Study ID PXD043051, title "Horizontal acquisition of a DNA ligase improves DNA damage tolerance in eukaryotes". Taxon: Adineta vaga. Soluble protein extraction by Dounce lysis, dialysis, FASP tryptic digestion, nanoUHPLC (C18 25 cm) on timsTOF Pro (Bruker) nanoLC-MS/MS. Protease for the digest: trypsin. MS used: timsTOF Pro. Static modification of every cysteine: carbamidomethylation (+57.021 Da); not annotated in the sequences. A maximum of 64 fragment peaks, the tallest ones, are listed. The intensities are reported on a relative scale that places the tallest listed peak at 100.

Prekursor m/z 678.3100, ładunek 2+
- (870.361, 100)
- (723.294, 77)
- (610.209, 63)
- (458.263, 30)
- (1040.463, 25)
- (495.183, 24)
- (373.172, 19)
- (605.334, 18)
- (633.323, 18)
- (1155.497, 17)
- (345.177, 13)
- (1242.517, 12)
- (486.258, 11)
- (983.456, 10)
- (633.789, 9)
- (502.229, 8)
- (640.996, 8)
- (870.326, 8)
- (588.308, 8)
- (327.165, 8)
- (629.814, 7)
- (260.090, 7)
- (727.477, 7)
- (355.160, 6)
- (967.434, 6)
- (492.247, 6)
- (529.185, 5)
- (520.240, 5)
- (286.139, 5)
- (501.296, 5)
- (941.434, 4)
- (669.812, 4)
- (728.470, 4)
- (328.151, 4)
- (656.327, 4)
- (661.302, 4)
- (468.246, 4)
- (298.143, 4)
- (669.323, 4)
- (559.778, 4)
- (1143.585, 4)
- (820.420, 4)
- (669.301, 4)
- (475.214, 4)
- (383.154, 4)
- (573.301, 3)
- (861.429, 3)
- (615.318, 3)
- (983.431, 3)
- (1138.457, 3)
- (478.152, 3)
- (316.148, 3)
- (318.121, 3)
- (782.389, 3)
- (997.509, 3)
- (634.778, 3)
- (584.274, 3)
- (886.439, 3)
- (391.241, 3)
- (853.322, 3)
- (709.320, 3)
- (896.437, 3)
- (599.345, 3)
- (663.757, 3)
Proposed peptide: LSDGLFIDCCR
Confidence in the match: 0.99
Next best: none in contention
Modifications: only the fixed ones | Elemental formula: C56H90N16O19S2 | Monoisotopic mass: 1354.6010 Da | Precursor mass error: +3.3 ppm | Bond coverage: 8 of 10 | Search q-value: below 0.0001 | Residues the ladder does not order: C9-R11
Fragment assignments:
495.18	y3
610.21	y4
723.29	y5
870.36	y6
983.46	y7
1040.46	y8
1155.50	y9
1242.52	y10
316.15	b3
373.17	b4
486.26	b5
633.32	b6
861.43	b8
318.12	y2-NH3
478.15	y3-NH3
853.32	y6-NH3
1138.46	y9-NH3
298.14	b3-H2O
355.16	b4-H2O
468.25	b5-H2O
615.32	b6-H2O
345.18	a4
458.26	a5
605.33	a6
669.30	parent-H2O++
260.09	internal SDG
286.14	internal DGL